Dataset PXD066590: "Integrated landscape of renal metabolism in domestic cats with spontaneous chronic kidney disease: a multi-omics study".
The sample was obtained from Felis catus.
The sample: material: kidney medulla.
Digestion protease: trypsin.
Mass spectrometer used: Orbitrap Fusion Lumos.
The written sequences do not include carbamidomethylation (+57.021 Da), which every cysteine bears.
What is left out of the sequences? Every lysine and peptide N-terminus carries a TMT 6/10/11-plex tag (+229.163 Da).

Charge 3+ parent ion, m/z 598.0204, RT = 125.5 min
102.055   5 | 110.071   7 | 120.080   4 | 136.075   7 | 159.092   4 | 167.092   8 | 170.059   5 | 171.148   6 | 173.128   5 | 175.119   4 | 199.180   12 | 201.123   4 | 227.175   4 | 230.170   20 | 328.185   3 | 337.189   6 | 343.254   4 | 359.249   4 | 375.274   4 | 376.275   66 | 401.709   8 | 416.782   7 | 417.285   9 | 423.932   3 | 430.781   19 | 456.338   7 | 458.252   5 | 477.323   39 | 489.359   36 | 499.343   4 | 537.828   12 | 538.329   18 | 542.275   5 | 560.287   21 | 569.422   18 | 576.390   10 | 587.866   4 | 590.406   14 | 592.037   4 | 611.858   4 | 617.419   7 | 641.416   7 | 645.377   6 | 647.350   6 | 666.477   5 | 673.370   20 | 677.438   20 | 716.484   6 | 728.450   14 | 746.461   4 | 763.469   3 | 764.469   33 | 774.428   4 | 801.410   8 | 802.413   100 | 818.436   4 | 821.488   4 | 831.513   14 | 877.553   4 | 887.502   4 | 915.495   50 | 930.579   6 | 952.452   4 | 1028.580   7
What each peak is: 376.28 [y1] | 489.36 [y2] | 590.41 [y3] | 677.44 [y4] | 764.47 [y5] | 877.55 [y6] | 560.29 [b3] | 673.37 [b4] | 802.41 [b5] | 915.50 [b6] | 1028.58 [b7] | 359.25 [y1-NH3] | 746.46 [y5-H2O] | 542.28 [b3-H2O] | 645.38 [a4] | 887.50 [a6] | 173.13 [internal SI-CO] | 199.18 [internal IL-CO] | 201.12 [internal SI] | 227.18 [internal IL] | 102.06 [imm E] | 230.17 [whole tag]
Call: ENSIEILSSTIK
Assignment confidence: 0.99
Chemical formula: C73[13C]8H140N16[15N]2O26
Monoisotopic mass: 1791.0395 Da
Explained intensity: 57%
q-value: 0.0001
Protein match: CXXC motif containing zinc binding protein (CZIB, A0ABI7ZFX6)